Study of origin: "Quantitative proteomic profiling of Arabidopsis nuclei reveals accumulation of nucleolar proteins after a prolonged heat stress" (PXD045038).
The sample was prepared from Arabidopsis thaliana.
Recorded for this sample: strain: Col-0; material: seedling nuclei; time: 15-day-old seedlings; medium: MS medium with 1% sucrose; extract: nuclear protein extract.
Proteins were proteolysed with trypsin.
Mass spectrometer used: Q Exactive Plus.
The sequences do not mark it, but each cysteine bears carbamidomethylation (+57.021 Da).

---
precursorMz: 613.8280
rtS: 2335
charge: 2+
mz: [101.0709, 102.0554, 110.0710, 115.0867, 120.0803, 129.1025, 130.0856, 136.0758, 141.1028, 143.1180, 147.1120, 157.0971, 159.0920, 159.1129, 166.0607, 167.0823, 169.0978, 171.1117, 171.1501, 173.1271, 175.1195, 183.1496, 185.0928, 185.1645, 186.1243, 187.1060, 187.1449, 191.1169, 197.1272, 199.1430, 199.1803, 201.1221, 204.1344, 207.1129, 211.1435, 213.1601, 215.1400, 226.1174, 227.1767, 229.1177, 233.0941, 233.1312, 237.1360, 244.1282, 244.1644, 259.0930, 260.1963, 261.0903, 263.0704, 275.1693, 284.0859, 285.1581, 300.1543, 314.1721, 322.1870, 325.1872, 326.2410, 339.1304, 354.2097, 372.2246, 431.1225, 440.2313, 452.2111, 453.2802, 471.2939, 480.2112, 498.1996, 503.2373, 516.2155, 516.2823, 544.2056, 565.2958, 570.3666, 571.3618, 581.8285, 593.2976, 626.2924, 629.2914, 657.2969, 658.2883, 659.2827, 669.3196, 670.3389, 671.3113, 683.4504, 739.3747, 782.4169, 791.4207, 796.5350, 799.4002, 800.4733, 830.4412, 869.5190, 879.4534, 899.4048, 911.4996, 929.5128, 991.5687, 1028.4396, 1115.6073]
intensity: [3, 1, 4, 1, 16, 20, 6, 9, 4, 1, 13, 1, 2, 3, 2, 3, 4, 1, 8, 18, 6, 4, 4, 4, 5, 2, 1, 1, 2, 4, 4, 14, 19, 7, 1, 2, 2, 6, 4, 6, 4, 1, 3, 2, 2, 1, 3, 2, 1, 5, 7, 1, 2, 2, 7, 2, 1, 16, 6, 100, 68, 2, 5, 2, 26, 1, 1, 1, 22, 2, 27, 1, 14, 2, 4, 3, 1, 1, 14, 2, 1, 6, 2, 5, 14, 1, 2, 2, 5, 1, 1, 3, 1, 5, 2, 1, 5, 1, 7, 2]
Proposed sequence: [-17.0265]-QGDM[+15.9949]LLVVPAGK (99%)
Theoretical neutral mass: 1225.6377 Da
Error: +3.1 ppm
Matched intensity: 65%
Backbone bonds with an ion: 10 of 11
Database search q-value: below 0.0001
Peak identities: y1 at 147.11; y2 at 204.13; y3 at 275.17; y4 at 372.22; y5 at 471.29; y6 at 570.37; y7 at 683.45; y8 at 796.54; y11 at 1115.61; b3 at 284.09; b4 at 431.12; b5 at 544.21; b6 at 657.30; y1-H2O at 129.10; y1-NH3 at 130.09; y2-H2O at 186.12; y2-NH3 at 187.11; b5-CH4SO at 480.21; b6-CH4SO at 593.30; a5 at 516.22; p-CH4SO++ at 581.83; int(PA-CO) at 141.10; int(PA) at 169.10; int(VV-CO) at 171.15; int(LV-CO) at 185.16; int(VP) at 197.13; int(VV) at 199.14; int(LL-CO) at 199.18; int(LV) at 213.16; int(PAG) at 226.12; int(LL) at 227.18; int(DM[+15.9949]) at 263.07; int(VPAG) at 325.19; int(LLV) at 326.24; imm(Q) at 101.07